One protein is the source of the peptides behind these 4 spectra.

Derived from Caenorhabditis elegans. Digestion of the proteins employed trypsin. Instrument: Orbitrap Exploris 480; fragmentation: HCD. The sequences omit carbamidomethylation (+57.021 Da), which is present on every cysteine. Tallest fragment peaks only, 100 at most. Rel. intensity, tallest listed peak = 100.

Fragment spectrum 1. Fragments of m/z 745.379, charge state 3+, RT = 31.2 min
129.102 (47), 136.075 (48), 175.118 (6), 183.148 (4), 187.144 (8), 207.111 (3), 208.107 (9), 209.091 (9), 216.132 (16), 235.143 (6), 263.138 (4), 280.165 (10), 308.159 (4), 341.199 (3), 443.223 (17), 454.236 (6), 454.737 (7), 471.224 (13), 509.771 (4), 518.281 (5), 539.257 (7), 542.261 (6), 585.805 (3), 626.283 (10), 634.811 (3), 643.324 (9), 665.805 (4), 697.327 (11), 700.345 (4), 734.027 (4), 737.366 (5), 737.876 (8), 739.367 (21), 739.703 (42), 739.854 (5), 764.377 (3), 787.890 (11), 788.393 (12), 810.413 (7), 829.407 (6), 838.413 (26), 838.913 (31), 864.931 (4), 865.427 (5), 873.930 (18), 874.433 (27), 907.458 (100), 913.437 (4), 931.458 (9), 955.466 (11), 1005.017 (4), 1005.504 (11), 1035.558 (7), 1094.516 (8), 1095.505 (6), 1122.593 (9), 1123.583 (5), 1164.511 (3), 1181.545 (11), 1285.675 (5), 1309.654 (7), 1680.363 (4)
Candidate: QPVYATTSTYSKPLASGYGSR (fairly high)
Labelled peaks: 175.118 is y(1), 539.257 is y(5), 626.283 is y(6), 697.327 is y(7), 810.413 is y(8), 907.458 is y(9), 454.236 is y(9) 2+, 1035.558 is y(10), 518.281 is y(10) 2+, 1122.593 is y(11), 1285.675 is y(12), 643.324 is y(12) 2+, 737.366 is y(14) 2+, 787.890 is y(15) 2+, 838.413 is y(16) 2+, 873.930 is y(17) 2+, 955.466 is y(18) 2+, 1005.017 is y(19) 2+, 509.771 is y(10)-NH3 2+, 634.811 is y(12)-NH3 2+, 829.407 is y(16)-H2O 2+, 864.931 is y(17)-H2O 2+, 865.427 is y(17)-NH3 2+, 208.107 is b(2)-H2O, 209.091 is b(2)-NH3, 308.159 is b(3)-NH3, 471.224 is b(4)-NH3, 542.261 is b(5)-NH3, 931.458 is b(9)-H2O, 1094.516 is b(10)-H2O, 1095.505 is b(10)-NH3, 1181.545 is b(11)-H2O, 1309.654 is b(12)-H2O, 739.367 is parent-H2O 3+, 739.703 is parent-NH3 3+, 216.132 is internal SK, 235.143 is internal VY-CO, 263.138 is internal VY, 136.075 is immonium Y, 788.393 is y(15) 2+ M+1, 838.913 is y(16) 2+ M+1, 874.433 is y(17) 2+ M+1

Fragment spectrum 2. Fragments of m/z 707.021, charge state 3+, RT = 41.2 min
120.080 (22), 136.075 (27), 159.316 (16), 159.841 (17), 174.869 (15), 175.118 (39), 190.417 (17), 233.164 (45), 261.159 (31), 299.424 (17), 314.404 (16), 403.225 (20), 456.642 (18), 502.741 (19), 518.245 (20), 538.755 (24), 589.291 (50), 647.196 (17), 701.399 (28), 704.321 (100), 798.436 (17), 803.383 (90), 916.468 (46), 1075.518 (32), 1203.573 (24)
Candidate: LFVYHESQAQIVDADLDR (high)
Labelled peaks: 175.118 is y(1), 403.225 is y(3), 518.245 is y(4), 589.291 is y(5), 704.321 is y(6), 803.383 is y(7), 916.468 is y(8), 261.159 is b(2), 502.741 is b(8) 2+, 1075.518 is b(9), 1203.573 is b(10), 233.164 is a(2), 120.080 is immonium F, 136.075 is immonium Y

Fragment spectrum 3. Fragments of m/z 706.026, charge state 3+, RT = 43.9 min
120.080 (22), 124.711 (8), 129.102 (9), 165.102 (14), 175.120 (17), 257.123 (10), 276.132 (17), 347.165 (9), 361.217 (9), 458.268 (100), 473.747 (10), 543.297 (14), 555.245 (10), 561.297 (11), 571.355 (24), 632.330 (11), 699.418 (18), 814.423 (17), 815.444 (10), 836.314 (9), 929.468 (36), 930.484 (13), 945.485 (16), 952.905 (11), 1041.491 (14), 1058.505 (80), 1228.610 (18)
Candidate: FQATLAQQGIEDDQLPSVR (high)
Labelled peaks: 175.120 is y(1), 361.217 is y(3), 458.268 is y(4), 571.355 is y(5), 699.418 is y(6), 814.423 is y(7), 929.468 is y(8), 1058.505 is y(9), 1228.610 is y(11), 276.132 is b(2), 347.165 is b(3), 561.297 is b(5), 632.330 is b(6), 945.485 is b(9), 1041.491 is y(9)-NH3, 543.297 is b(5)-H2O, 257.123 is internal QQ, 120.080 is immonium F

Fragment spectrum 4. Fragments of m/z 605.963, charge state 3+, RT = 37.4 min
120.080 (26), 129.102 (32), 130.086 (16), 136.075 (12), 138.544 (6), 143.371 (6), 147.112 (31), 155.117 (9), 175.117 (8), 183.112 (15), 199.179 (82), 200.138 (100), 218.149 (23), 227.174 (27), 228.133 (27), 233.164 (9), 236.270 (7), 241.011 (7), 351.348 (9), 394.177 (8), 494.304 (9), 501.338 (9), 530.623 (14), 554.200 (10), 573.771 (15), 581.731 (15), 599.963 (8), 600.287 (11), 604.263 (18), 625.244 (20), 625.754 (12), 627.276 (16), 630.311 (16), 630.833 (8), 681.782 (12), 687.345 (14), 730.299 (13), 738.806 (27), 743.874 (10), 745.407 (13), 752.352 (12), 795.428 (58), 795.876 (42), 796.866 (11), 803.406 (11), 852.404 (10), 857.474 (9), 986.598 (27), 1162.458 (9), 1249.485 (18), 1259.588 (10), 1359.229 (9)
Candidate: LLINISHDNELCCSK (high)
Labelled peaks: 147.112 is y(1), 394.177 is y(3), 554.200 is y(4), 1162.458 is y(9), 581.731 is y(9) 2+, 1249.485 is y(10), 625.244 is y(10) 2+, 681.782 is y(11) 2+, 738.806 is y(12) 2+, 227.174 is b(2), 129.102 is y(1)-H2O, 130.086 is y(1)-NH3, 730.299 is y(12)-NH3 2+, 199.179 is a(2), 599.963 is parent-H2O 3+, 600.287 is parent-NH3 3+

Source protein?
Wings apart-like protein homolog 1 (wapl-1, H2L0H5).

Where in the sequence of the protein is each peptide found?
FQATLAQQGIEDDQLPSVR (20-38), QPVYATTSTYSKPLASGYGSR (194-214), LLINISHDNELCCSK (499-513), LFVYHESQAQIVDADLDR (591-608).

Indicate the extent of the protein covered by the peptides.
Coverage by residue: 73 of 748 (10%).